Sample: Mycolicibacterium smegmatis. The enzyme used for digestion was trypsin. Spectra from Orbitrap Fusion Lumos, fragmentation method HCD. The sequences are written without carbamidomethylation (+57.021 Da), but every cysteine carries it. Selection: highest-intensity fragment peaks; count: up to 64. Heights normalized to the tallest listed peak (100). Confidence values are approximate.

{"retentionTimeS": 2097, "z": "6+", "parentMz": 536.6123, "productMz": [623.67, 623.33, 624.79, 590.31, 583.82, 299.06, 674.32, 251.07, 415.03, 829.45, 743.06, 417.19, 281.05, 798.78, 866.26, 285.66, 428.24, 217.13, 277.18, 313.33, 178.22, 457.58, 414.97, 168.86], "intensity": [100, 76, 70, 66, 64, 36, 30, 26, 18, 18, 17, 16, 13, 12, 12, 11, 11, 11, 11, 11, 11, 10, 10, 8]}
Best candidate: RRDVTVGAPVDMRPFAVVSGDHNPIHTDR, 0.60
Neutral mass: 3213.630 Da
Annotated peaks:
mz,ion
623.67,b17³⁺ iso1
623.33,b17³⁺
624.79,y11²⁺
590.31,b16³⁺
583.82,b11²⁺
674.32,y12²⁺